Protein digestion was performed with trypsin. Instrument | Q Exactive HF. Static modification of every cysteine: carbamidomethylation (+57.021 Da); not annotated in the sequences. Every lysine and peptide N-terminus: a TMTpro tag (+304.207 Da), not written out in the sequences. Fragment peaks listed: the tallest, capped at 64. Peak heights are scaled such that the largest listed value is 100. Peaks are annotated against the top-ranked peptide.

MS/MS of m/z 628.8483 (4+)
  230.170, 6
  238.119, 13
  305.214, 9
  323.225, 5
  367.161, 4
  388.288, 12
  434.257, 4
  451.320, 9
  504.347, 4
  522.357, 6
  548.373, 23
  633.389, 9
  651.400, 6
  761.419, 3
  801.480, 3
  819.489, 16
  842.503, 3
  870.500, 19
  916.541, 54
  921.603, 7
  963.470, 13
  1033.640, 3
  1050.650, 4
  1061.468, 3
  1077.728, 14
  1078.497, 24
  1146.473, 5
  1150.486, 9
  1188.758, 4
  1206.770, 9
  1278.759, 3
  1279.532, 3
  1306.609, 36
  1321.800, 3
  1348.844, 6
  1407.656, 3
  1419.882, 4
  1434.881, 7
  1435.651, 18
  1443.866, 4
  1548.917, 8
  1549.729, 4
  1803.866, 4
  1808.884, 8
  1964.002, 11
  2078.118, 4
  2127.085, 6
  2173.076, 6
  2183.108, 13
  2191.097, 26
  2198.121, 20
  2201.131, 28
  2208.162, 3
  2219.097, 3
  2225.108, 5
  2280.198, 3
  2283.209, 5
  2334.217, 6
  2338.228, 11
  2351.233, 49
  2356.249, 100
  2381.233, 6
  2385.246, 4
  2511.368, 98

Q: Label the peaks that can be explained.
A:
451.320,y1
548.373,y2
1077.728,y4
1206.770,y5
1321.800,y6
1434.881,y7
434.257,b1
963.470,b5
1078.497,b6
1306.609,b8
1435.651,b9
1188.758,y5-H2O
1061.468,b6-NH3
1407.656,a9
305.214,tag ion

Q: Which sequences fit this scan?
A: EEREDDIDEPKPK (confidence 0.99)

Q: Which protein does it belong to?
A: Cell division cycle and apoptosis regulator protein 1 (Ccar1, D4A2P1), residues 813 to 825.